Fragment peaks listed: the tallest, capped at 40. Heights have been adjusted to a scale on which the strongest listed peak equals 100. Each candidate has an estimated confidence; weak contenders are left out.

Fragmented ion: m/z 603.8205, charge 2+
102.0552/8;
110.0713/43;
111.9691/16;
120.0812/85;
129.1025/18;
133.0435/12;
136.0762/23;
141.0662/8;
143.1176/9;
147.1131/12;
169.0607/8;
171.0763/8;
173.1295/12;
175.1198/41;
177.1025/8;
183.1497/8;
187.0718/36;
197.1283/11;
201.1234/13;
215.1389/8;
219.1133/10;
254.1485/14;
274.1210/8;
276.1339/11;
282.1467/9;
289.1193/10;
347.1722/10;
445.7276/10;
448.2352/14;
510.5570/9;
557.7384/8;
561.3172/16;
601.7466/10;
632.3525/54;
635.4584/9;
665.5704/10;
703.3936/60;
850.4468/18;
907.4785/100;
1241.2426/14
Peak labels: 102.0552 -> a1, 120.0812 -> immonium F, 133.0435 -> immonium C(cam), 169.0607 -> b2-H2O, 175.1198 -> y1, 187.0718 -> b2, 219.1133 -> internal-FA, 274.1210 -> internal-IC(cam), 276.1339 -> internal-GFA, 282.1467 -> b3-H2O, 347.1722 -> internal-GFAA, 445.7276 -> y8-NH3++, 448.2352 -> y3, 561.3172 -> y4, 632.3525 -> y5, 703.3936 -> y6, 850.4468 -> y7, 907.4785 -> y8
Suggested sequence: EGIGFAAIC(cam)IR
Estimated confidence: firm
Calculated monoisotopic mass: 1205.6227 Da; Backbone bonds with an ion: 8 of 10; Measured neutral mass: 1205.626 Da

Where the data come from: Sample details: organism: Treponema pedis; material: cell pellet. Protein cleavage by trypsin. Analysis was carried out on Q Exactive.